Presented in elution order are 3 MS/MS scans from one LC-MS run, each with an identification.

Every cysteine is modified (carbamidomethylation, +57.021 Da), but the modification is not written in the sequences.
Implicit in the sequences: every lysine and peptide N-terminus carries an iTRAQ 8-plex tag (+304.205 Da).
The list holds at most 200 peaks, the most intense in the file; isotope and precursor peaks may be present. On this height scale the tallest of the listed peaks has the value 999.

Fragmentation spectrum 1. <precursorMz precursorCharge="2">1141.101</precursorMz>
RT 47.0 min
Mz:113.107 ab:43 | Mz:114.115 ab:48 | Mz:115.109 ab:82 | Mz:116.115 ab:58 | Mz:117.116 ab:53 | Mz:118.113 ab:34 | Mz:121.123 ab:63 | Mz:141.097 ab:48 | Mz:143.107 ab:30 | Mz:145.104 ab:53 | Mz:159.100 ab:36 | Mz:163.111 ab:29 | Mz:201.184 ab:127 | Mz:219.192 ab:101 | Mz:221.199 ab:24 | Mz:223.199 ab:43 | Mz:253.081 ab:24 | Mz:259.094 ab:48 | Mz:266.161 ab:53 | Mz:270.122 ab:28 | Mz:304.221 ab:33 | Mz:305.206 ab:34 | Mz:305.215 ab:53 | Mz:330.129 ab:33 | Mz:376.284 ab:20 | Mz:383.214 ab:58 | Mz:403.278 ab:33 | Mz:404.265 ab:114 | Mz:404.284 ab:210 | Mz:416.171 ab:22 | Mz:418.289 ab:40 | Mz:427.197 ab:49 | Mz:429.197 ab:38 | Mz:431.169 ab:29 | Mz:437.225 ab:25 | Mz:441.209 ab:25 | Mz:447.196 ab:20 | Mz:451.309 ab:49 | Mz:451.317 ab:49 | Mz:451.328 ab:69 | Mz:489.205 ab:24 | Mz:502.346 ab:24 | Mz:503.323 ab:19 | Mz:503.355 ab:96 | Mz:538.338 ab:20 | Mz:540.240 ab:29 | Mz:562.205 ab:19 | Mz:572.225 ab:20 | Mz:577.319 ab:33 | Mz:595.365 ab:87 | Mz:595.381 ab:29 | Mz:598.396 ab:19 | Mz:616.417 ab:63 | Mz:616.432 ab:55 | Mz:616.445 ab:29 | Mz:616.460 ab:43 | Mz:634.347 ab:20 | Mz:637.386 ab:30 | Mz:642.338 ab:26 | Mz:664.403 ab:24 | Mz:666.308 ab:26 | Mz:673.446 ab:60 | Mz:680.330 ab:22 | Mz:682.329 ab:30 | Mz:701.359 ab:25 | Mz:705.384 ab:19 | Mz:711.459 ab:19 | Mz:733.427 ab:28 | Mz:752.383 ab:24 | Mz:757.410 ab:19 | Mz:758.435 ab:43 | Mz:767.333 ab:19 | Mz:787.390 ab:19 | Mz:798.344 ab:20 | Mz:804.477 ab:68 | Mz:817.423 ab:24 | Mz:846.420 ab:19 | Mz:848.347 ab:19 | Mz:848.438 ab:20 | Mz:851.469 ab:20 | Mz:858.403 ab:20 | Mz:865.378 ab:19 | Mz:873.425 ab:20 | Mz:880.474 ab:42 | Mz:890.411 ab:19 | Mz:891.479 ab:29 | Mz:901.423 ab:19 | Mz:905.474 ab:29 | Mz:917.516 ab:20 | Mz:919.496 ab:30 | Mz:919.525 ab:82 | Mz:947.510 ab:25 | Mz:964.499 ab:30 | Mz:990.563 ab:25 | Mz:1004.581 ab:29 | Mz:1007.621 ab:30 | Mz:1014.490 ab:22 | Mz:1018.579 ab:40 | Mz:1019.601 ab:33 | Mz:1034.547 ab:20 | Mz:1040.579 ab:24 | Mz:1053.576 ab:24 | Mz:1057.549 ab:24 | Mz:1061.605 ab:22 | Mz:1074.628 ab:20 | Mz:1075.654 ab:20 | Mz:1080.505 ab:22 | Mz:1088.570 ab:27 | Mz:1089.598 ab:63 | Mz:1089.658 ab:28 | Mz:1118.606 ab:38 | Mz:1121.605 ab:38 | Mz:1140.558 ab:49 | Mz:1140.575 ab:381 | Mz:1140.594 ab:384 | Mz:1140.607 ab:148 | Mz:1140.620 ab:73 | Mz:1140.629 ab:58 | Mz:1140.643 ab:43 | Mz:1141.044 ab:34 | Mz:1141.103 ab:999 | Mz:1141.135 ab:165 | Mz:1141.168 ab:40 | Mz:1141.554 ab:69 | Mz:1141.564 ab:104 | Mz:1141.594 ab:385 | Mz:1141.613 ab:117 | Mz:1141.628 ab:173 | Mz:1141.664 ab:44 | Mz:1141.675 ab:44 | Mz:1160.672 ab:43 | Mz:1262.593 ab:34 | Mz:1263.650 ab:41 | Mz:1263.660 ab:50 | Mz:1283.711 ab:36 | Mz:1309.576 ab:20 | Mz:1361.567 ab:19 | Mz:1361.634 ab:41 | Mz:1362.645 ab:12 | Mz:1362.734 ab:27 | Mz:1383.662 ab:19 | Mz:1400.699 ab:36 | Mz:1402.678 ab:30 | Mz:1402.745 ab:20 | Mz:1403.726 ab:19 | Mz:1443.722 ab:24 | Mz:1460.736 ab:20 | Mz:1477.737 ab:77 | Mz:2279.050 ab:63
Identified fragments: y1 +K at 451.317; y3 +GS at 595.365; y4 +Y at 758.435; y6 +EF at 1034.547; y9 +AAS at 1263.650; y10 +V at 1362.734; y11 +D at 1477.737; b1 +V at 404.284; b2 +V at 503.355; b3 +I at 616.432; b4 +G at 673.446; b6 +MD at 919.525; b7 +V at 1018.579; b9 +AA at 1160.672; y11-NH3 at 1460.736; a1 at 376.284; whole tag at 305.215; tag reporter at 113.107; tag reporter at 114.115; tag reporter at 115.109; tag reporter at 116.115; tag reporter at 117.116; tag reporter at 118.113; tag reporter at 121.123
Match: VVIGMDVAASEFYGSK
Match confidence: 0.99
Other contenders: none found
Share of listed intensity explained: 17%
Bond coverage: 12 of 15
Order not fixed by the main ion series: E11-F12, G14-S15

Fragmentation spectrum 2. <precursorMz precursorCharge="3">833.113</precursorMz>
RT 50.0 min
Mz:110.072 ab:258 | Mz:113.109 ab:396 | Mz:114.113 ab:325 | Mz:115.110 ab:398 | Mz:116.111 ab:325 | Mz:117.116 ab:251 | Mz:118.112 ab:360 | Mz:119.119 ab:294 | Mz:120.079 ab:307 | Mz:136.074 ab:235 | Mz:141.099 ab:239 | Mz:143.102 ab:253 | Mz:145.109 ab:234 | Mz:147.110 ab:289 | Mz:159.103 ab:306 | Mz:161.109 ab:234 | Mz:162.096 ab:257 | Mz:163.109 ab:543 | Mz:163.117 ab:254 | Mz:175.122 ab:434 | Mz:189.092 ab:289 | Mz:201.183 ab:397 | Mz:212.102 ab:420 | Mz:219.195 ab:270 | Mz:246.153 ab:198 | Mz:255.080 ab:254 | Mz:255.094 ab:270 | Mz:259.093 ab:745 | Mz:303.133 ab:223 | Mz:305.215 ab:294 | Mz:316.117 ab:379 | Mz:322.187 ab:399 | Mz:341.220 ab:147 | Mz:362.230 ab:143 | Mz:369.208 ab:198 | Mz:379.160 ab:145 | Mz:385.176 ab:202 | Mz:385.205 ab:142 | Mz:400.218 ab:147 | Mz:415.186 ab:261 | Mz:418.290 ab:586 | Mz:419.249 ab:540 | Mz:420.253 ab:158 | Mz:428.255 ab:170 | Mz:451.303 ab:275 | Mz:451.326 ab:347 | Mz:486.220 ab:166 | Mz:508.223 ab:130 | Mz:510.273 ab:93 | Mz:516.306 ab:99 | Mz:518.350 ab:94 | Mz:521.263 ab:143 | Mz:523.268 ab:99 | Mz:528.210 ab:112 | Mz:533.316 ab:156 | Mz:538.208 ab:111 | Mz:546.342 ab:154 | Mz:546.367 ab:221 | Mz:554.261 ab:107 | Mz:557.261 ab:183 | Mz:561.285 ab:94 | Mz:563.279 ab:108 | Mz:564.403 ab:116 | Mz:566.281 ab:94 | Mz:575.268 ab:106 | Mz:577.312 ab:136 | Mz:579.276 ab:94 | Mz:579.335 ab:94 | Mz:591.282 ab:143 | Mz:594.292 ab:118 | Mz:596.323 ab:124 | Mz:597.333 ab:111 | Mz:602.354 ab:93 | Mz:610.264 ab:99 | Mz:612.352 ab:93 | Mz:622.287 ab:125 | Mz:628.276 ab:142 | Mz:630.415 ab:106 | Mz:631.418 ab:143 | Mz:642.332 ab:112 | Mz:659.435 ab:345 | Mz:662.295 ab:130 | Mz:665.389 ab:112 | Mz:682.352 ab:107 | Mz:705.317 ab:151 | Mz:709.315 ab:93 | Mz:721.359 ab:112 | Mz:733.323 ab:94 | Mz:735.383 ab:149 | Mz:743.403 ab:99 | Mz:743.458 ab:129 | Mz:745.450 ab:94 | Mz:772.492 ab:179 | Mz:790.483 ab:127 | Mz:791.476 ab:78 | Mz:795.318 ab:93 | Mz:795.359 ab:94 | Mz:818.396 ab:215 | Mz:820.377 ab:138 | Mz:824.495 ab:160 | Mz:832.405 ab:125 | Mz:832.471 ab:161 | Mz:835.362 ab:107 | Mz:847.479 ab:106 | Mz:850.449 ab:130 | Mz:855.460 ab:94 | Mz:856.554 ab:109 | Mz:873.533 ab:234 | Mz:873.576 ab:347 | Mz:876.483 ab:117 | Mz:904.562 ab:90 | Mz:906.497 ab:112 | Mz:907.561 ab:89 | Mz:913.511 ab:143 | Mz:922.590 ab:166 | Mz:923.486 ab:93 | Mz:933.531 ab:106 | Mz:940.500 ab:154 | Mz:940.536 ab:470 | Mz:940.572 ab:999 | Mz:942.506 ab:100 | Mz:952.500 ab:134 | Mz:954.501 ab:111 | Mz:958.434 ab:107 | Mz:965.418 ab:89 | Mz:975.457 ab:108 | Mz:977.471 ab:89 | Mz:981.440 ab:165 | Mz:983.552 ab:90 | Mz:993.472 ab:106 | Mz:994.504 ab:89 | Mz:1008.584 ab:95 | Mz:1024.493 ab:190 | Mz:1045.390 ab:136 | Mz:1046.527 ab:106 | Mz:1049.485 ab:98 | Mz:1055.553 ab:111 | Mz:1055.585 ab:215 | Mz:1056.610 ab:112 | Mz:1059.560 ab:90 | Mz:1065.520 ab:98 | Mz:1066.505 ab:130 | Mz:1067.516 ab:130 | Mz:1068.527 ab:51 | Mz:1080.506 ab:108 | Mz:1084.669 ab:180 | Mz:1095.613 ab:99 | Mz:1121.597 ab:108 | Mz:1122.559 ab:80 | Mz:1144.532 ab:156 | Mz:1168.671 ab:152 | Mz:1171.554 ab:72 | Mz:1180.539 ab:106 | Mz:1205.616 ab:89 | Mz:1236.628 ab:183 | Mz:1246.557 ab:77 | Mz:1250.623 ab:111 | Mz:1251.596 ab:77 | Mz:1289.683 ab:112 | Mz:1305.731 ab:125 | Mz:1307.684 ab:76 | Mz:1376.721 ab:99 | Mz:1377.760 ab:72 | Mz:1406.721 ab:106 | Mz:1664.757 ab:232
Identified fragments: y2 +FR at 322.187; y5 +GPD at 591.282; y10 at 1144.532; y11^2 +V at 622.287; b1 +I at 418.290; b3 +QL at 659.435; b5 +LT at 873.576; b7 +PN at 1084.669; y9-CH4SO at 981.440; y10-CH4SO at 1080.506; b5-NH3 at 856.554; a2 at 518.350; Imm-Y at 136.074; tag reporter at 113.109; tag reporter at 114.113; tag reporter at 115.110; tag reporter at 116.111; tag reporter at 117.116; tag reporter at 118.112; tag reporter at 119.119
Match: IQLLTPNIGVVYSGM(ox)GPDFR
Match confidence: 0.90
Other contenders: none found
Share of listed intensity explained: 18%
Bond coverage: 8 of 19
Order not fixed by the main ion series: Q2-L3, L4-T5, P6-N7, I8-G9, V11-M15, G16-D18, F19-R20

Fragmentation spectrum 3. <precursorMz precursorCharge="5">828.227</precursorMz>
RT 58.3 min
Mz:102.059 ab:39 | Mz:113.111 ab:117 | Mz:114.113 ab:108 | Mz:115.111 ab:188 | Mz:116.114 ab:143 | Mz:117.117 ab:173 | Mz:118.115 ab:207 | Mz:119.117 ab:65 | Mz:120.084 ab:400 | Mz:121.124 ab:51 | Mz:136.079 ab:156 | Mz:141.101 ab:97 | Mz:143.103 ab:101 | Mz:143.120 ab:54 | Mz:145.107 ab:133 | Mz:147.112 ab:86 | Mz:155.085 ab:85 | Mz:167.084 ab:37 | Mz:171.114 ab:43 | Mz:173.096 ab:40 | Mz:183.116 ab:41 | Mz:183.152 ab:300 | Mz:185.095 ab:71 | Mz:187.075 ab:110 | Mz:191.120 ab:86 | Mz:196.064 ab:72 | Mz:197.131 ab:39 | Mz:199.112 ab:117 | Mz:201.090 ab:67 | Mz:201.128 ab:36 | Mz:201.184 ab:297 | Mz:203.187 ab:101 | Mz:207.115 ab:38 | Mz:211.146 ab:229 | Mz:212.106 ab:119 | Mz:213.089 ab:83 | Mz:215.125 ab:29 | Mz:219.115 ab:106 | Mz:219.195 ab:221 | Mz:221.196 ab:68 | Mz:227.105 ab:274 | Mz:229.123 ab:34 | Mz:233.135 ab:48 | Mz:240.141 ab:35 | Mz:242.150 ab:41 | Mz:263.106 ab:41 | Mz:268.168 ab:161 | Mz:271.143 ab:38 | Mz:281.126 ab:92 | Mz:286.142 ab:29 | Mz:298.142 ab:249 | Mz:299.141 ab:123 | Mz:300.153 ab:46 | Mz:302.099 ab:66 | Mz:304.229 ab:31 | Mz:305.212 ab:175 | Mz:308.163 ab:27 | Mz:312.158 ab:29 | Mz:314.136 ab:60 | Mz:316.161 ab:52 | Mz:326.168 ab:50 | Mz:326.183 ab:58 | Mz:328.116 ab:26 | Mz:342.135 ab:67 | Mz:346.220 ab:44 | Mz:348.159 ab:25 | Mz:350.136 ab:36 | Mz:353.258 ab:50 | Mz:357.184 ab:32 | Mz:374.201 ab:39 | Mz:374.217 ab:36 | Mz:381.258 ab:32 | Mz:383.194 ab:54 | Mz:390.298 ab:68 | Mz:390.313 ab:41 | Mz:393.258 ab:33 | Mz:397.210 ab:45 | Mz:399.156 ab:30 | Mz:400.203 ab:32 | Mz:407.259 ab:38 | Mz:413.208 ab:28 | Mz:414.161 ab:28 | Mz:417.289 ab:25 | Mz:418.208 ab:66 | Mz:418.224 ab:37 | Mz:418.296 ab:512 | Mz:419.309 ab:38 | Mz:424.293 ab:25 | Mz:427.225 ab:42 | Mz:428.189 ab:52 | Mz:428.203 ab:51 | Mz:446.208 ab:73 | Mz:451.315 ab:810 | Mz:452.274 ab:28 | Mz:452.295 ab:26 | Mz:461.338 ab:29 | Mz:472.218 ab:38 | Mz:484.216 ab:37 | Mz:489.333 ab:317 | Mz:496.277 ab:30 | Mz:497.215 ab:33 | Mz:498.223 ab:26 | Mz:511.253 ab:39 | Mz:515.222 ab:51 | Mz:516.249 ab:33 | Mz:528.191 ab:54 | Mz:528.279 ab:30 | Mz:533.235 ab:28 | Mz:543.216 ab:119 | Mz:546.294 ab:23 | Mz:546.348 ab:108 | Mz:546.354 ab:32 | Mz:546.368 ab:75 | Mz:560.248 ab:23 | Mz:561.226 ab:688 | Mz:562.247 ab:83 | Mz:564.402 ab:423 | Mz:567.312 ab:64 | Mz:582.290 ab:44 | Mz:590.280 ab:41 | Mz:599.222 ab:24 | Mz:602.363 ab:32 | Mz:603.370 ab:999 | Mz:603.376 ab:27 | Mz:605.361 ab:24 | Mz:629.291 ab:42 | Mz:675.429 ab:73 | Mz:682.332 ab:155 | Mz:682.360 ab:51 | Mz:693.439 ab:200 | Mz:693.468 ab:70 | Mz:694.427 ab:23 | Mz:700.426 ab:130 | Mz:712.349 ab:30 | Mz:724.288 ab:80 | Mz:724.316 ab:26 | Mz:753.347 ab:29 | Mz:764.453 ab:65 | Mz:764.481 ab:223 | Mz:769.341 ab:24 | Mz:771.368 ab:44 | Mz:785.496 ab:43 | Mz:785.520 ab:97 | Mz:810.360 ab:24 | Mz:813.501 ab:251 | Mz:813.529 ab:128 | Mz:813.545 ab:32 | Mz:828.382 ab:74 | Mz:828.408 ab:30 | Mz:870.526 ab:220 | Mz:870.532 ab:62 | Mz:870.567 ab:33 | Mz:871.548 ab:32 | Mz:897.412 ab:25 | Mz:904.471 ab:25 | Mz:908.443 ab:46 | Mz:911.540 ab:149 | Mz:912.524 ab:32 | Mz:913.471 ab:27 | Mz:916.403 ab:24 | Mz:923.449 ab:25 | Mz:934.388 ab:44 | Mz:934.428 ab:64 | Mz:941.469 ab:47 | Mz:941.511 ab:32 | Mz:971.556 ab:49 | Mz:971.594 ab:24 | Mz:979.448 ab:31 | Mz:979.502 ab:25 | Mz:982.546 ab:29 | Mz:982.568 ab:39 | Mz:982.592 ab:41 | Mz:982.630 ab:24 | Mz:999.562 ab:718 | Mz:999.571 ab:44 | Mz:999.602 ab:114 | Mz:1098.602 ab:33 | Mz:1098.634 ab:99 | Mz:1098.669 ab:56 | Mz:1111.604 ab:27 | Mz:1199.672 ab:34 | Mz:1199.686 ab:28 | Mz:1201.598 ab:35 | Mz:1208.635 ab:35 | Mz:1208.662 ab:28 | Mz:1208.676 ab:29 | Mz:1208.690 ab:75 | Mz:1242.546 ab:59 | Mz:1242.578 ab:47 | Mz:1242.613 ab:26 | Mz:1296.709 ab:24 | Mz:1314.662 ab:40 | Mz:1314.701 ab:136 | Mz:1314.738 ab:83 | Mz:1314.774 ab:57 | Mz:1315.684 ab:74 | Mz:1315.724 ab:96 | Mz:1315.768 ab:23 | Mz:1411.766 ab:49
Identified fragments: y1 +K at 451.315; y2 +L at 564.402; y3 +E at 693.439; y4 +A at 764.481; y5 +F at 911.540; y6 +A at 982.592; y7 +E at 1111.604; y8 +P at 1208.690; b1 +I at 418.296; b2 +A at 489.333; b3 +G at 546.348; b4 +G at 603.370; b5 +P at 700.426; b6 +L at 813.501; b7 +G at 870.532; b8 +E at 999.571; b9 +V at 1098.634; b10 +T at 1199.686; b11 +D at 1314.738; b12 +P at 1411.766; y3-H2O at 675.429; b11-H2O at 1296.709; a1 at 390.298; a2 at 461.338; a6 at 785.520; internal GLA at 242.150; internal LGE at 300.153; internal ADD at 302.099; internal DPL at 326.168; internal PLGEV at 496.277; internal PLYPG at 528.279; internal PGGSFD at 561.226; internal PLGLAD at 567.312; whole tag at 305.212; tag reporter at 113.111; tag reporter at 114.113; tag reporter at 115.111; tag reporter at 116.114; tag reporter at 117.117; tag reporter at 118.115; tag reporter at 119.117
Match: IAGGPLGEVTDPLYPGGSFDPLGLADDPEAFAELK
Match confidence: 0.99
Other contenders: none found
Share of listed intensity explained: 40%
Bond coverage: 20 of 34
Order not fixed by the main ion series: L13-D27

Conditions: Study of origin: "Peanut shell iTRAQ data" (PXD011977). The sample originates from Arachis hypogaea. Sample details: run type: fraction series; material: shell; extract: high-pH reversed-phase peptide fraction; itraq channels: mixed treatment conditions. The protease used was trypsin. Instrument | TripleTOF 5600.